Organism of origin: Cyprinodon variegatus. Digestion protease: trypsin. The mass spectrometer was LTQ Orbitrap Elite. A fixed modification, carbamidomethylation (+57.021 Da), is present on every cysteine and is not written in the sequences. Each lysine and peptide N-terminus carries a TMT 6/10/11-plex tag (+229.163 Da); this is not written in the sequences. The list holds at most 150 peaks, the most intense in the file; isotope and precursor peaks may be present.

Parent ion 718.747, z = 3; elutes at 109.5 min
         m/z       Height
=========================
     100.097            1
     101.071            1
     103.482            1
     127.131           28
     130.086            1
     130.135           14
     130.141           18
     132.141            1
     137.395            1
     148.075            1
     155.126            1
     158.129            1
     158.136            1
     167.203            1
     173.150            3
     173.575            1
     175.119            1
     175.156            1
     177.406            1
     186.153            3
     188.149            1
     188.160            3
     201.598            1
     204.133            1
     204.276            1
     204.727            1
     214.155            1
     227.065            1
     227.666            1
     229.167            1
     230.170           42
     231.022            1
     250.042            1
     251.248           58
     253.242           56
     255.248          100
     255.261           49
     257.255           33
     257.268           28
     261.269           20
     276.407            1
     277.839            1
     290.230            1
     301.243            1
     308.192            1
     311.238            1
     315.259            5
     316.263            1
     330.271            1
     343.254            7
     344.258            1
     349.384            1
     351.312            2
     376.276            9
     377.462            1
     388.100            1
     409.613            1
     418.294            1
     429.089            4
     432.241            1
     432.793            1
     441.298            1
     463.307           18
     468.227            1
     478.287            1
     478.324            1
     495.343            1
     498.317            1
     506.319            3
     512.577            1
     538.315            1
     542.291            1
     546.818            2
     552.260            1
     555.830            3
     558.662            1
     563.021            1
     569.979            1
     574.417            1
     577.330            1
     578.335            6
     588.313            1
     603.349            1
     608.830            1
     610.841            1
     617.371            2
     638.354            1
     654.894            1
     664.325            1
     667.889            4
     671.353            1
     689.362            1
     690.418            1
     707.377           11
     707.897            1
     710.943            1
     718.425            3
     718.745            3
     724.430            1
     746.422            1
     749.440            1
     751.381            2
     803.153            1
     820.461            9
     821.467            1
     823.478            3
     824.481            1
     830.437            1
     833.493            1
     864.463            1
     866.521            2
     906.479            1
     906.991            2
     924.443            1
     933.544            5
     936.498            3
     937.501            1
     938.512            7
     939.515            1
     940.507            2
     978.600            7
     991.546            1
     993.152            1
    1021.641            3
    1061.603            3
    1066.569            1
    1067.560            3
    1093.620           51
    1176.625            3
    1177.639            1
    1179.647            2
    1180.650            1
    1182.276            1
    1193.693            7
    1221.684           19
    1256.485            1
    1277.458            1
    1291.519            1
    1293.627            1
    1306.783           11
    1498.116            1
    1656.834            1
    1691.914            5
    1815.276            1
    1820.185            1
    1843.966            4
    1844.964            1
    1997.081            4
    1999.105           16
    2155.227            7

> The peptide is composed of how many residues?
Number of residues: 12.

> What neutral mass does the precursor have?
2153.219 Da, obtained as 3 × (m/z − 1.00728).

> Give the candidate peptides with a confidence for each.
LYKDDQLLEDSK
Chance of being right: 0.99
Competing matches: none found

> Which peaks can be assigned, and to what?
[(101.071, "Imm-Q"), (127.131, "reporter ion"), (130.135, "reporter ion"), (130.141, "reporter ion"), (230.170, "cleaved tag"), (315.259, "a1"), (316.263, "a1 iso1"), (343.254, "b1"), (344.258, "b1 iso1"), (376.276, "y1"), (463.307, "y2"), (478.324, "a2"), (506.319, "b2"), (538.315, "b5-H2O(2+)"), (578.335, "y3"), (667.889, "b7(2+)"), (689.362, "y4-H2O"), (707.377, "y4"), (718.745, "p(3+)"), (724.430, "b8(2+)"), (751.381, "internal YKDD"), (820.461, "y5"), (821.467, "y5 iso1"), (933.544, "y6"), (978.600, "b4"), (1061.603, "y7"), (1093.620, "b5"), (1176.625, "y8"), (1193.693, "a6"), (1221.684, "b6"), (1691.914, "b10")]